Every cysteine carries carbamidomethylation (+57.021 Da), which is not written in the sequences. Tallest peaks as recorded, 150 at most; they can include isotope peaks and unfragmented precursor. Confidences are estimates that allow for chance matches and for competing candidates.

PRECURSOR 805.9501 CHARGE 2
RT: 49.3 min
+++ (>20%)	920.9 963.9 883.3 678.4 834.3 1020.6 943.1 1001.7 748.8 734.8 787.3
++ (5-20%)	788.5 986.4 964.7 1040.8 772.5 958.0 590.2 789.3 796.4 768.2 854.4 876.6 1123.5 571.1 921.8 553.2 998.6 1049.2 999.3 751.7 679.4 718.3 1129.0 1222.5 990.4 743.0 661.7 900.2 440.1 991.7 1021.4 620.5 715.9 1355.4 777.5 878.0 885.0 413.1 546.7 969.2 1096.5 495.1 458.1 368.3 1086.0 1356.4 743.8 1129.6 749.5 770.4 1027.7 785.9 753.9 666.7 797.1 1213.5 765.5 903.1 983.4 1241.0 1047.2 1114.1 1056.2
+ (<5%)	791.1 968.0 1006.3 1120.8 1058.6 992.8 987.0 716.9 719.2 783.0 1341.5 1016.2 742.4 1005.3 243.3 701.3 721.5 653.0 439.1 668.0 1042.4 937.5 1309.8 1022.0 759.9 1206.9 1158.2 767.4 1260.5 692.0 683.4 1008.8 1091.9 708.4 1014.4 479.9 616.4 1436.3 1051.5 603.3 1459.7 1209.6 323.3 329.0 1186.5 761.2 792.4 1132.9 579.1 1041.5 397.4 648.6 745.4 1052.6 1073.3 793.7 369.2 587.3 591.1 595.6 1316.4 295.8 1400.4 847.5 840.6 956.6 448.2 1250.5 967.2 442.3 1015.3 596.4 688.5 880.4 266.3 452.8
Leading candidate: AALPEADPLIANFIR (confidence 0.90)
Mods: none; Error: +1.8 ppm; Bond coverage: 6 of 14; Source protein: TPR repeat-containing protein (Amuc_1776, B2UMN8); Position in protein: 238-252; Species: Akkermansia muciniphila; Neutral mass: 1609.886 Da
Peak annotations:
- y12++, 678.4
- y13++, 734.8
- b6+, 553.2
- b10+, 991.7
- y5+, 620.5
- y10+, 1129.6
- b8+, 765.5
- y9+, 1058.6
- b10+ isotope, 992.8

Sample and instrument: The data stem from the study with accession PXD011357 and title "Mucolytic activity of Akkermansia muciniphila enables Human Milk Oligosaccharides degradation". The material is from Akkermansia muciniphila ATCC BAA-835. The study asks whether Akkermansia muciniphila can grow on human milk and degrade human milk oligosaccharides using its mucin-degrading enzymes. Label-free proteomics compared cells grown in basal medium with purified mucin (15 h) against cells grown with 10% human milk (48 h), with 4 biological replicates each and each gel lane cut into three slices. The sample: strain: Muc T (ATCC BAA-835); material: cells; genotype: wild type; medium: basal medium with 0.5% purified mucin; time: 15 h. Protein cleavage by trypsin. Instrument: LTQ Orbitrap, CID. Fragment tolerance: 0.5 m/z.